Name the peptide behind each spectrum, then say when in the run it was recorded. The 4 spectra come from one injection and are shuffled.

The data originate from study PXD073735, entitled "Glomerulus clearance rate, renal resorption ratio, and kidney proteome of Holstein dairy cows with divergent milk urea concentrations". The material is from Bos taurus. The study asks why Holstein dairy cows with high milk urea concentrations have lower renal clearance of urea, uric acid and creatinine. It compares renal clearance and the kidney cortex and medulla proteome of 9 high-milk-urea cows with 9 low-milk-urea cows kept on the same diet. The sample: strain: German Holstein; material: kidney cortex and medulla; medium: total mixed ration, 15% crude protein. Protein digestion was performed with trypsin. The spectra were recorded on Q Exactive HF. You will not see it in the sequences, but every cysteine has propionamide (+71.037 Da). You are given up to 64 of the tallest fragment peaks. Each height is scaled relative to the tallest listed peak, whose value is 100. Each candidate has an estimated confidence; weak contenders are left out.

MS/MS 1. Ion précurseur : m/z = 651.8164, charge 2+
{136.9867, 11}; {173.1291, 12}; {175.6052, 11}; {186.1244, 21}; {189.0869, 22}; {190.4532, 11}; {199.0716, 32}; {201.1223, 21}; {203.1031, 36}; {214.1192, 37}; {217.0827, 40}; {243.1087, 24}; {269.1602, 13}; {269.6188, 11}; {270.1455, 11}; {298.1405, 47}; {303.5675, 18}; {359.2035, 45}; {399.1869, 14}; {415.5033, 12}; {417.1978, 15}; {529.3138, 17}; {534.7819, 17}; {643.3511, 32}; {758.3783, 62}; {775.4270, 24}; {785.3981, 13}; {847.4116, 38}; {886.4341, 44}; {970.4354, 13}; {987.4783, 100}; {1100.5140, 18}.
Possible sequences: {"DTVTQDNGIRPS": "99%"}
Annotated peaks: 203.1031 [y2], 359.2035 [y3], 529.3138 [y5], 643.3511 [y6], 758.3783 [y7], 886.4341 [y8], 987.4783 [y9], 217.0827 [b2], 417.1978 [b4], 1100.5140 [b10], 534.7819 [y10-18^2+], 199.0716 [b2-18], 298.1405 [b3-18], 399.1869 [b4-18], 189.0869 [a2], 173.1291 [int. TV-28], 201.1223 [int. TV]
tR = 26.4 min

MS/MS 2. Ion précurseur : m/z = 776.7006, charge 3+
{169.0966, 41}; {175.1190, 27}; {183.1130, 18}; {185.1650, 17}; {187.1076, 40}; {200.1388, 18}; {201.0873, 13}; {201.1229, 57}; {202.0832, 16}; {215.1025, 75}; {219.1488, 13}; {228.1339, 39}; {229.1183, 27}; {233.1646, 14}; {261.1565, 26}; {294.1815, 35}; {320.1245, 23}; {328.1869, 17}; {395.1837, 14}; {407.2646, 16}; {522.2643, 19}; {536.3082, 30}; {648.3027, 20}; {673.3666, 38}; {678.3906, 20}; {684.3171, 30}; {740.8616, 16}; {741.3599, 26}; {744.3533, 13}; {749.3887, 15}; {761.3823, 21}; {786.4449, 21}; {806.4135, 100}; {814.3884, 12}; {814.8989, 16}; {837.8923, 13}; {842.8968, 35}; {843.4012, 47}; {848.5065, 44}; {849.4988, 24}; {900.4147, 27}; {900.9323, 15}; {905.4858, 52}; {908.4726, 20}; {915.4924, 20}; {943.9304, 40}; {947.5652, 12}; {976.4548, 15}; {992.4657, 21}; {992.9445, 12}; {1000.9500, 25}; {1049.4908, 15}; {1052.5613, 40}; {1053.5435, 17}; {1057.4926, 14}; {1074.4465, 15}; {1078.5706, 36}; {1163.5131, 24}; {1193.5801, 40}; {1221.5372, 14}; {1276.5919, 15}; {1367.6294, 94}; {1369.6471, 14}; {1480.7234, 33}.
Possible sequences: {"VDLNSN[Deamidated]GFICDYELHELFK": "90%"}
Annotated peaks: 294.1815 [y2], 407.2646 [y3], 536.3082 [y4], 673.3666 [y5], 786.4449 [y6], 915.4924 [y7], 1078.5706 [y8], 1193.5801 [y9], 1367.6294 [y10], 684.3171 [y10^2+], 1480.7234 [y11], 740.8616 [y11^2+], 814.3884 [y12^2+], 842.8968 [y13^2+], 900.4147 [y14^2+], 943.9304 [y15^2+], 1000.9500 [y16^2+], 1057.4926 [y17^2+], 215.1025 [b2], 328.1869 [b3], 187.1076 [a2], 320.1245 [int. N[Deamidated]GF], 741.3599 [y11^2+ iso1], 843.4012 [y13^2+ iso1]
tR = 80.0 min

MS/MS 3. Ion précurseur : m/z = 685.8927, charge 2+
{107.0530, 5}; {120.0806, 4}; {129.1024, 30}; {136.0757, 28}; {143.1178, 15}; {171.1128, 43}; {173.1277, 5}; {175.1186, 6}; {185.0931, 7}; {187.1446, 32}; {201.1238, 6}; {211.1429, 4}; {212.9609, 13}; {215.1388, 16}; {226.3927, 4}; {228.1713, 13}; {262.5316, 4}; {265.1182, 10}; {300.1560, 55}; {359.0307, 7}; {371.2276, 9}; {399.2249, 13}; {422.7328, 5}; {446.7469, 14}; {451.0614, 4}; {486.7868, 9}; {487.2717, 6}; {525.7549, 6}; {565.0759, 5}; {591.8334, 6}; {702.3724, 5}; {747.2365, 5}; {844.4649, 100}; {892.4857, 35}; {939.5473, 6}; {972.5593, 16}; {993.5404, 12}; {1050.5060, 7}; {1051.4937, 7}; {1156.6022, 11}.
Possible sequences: {"GLEVKPFITNPR": "99%"}
Annotated peaks: 175.1186 [y1], 487.2717 [y4], 844.4649 [y7], 422.7328 [y7^2+], 972.5593 [y8], 486.7868 [y8^2+], 171.1128 [b2], 300.1560 [b3], 399.2249 [b4], 591.8334 [y10-18^2+], 143.1178 [a2], 371.2276 [a4], 187.1446 [int. IT-28], 215.1388 [int. IT], 228.1713 [int. VK], 120.0806 [Imm-F]
tR = 48.8 min

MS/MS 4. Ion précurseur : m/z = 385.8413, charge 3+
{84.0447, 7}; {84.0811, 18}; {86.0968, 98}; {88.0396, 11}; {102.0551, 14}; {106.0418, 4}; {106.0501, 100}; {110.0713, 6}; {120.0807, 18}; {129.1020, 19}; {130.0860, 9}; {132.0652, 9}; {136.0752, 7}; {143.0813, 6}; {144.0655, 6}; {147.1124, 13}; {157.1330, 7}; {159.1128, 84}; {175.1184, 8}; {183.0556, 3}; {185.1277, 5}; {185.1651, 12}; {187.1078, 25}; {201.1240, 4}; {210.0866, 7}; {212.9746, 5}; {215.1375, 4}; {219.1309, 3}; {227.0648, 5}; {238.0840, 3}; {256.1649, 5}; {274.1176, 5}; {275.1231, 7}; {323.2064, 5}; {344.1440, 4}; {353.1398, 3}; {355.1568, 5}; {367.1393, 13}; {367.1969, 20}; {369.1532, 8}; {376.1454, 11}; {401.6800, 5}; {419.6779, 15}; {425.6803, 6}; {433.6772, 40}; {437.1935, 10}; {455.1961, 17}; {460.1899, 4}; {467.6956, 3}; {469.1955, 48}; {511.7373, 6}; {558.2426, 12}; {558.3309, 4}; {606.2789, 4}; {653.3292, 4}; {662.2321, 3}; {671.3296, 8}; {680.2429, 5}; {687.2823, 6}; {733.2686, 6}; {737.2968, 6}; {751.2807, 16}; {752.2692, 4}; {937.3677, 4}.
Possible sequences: {"SVEM[Oxidation]HHEALS": "90%"}
Annotated peaks: 106.0501 [y1], 219.1309 [y2], 187.1078 [b2], 737.2968 [b6], 369.1532 [b6^2+], 433.6772 [b7^2+], 937.3677 [b8], 469.1955 [b8^2+], 88.0396 [y1-18], 201.1240 [y2-18], 460.1899 [b8-18^2+], 159.1128 [a2], 157.1330 [int. AL-28], 185.1277 [int. AL], 275.1231 [int. HH], 84.0447 [Imm-E-18], 86.0968 [Imm-L/I], 102.0551 [Imm-E], 110.0713 [Imm-H]
tR = 12.6 min